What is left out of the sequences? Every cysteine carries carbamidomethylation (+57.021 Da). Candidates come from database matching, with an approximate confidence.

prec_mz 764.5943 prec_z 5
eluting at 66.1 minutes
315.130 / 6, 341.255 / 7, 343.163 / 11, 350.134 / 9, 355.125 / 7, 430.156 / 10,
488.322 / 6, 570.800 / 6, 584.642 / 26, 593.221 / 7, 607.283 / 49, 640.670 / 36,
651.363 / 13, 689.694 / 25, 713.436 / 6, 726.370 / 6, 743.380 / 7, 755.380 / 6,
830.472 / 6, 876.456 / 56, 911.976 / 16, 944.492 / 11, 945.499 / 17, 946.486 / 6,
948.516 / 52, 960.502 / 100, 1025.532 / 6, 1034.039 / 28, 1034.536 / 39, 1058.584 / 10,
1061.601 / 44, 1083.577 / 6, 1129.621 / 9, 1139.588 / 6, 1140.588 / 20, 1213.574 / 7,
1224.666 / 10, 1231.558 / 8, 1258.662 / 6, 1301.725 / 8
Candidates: {"KVIFSSTGGAIYGEQDVFPAPESHPTRPISPYGVSK": "90%"}
Modifications: none | Monoisotopic mass: 3817.9315 Da | Explained intensity: 71% | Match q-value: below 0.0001 | Taxon: Myxococcus xanthus | Observed mass: 3817.935 Da | Order taken from the database: K1-I3, S5-A10, G13-D16, P21-H24, P25-K36
Fragment matches: int(GEQ) at 315.130 | b(3)+ at 341.255 | int(QDV) at 343.163 | int(YGE) at 350.134 | int(GEQD) at 430.156 | b(4)+ at 488.322 | y(16)+++ at 584.642 | y(18)+++ at 640.670 | y(12)++ at 651.363 | y(19)+++ at 689.694 | y(16)++ at 876.456 | y(17)++ at 911.976 | b(10)+ at 948.516 | y(18)++ at 960.502 | y(19)++ at 1034.039 | y(19)++ 13C at 1034.536 | b(11)+ at 1061.601 | y(20)++ at 1083.577 | b(12)+ at 1224.666 | y(12)+ at 1301.725

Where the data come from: Derived from Myxococcus xanthus DK 1622. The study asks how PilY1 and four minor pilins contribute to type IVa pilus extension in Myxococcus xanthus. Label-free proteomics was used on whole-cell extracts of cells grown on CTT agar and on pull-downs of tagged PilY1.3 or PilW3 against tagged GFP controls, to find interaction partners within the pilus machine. Sample details: strain: DK1622 derivative. Peptides were generated by digestion with trypsin. Instrument = Q Exactive.